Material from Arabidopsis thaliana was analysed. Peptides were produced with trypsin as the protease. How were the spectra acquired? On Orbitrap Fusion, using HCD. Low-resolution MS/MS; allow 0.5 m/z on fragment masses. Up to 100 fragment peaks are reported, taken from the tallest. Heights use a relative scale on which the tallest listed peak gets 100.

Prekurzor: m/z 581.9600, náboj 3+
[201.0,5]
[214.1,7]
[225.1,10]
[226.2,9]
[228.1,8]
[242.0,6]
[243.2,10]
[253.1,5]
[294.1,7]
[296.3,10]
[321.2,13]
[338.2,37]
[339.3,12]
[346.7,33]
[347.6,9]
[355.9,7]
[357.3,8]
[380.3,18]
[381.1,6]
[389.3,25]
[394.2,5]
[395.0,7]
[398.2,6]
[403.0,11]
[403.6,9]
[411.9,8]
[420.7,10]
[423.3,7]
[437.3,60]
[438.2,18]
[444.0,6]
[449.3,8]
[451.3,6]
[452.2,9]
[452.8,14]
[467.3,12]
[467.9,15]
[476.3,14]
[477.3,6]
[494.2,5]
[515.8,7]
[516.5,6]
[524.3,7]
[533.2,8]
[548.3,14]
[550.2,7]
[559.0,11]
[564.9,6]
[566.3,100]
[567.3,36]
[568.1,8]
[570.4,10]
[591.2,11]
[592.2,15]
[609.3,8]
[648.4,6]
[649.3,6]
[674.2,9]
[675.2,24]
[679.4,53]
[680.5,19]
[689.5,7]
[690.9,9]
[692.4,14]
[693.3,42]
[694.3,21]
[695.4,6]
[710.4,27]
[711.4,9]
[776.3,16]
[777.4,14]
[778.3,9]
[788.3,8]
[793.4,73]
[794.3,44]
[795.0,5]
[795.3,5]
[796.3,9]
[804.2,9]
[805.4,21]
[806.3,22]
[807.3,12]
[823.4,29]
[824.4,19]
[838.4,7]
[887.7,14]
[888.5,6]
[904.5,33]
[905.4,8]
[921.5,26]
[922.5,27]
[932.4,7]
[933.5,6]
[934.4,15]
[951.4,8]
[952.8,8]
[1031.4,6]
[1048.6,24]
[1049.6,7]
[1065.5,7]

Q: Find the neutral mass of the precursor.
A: Evaluating 3 × (m/z − 1.00728) gives 1742.858 Da.

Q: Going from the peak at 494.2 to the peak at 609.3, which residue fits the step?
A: Between the peaks lies a gap of 115.1, matching aspartate (D), for which the residue mass is 115.0.

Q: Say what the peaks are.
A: {"a(2)": 214.1, "y(2)-NH3": 321.2, "y(2)": 338.2, "b(3)": 357.3, "y(3)": 437.3, "y(3)+i": 438.2, "b(8)-H2O(2+)": 467.3, "b(8)(2+) or b(4)-H2O": 476.3, "b(4)": 494.2, "y(4)-H2O": 548.3, "y(4)": 566.3, "y(4)+i": 567.3, "b(5)": 609.3, "y(5)": 679.4, "y(5)+i": 680.5, "b(6)-NH3": 693.3, "b(6)": 710.4, "b(6)+i": 711.4, "y(6)": 793.4, "y(6)+i": 794.3, "b(7)-H2O": 805.4, "b(7)": 823.4, "b(7)+i": 824.4, "y(7)": 921.5, "b(8)": 951.4, "b(9)": 1065.5}

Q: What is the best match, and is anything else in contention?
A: QLDHDTLQNLEVYR [very strong]

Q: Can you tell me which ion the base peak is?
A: m/z: 566.3 | Ion: y(4) | Description: the last 4 residues (EVYR), charge 1+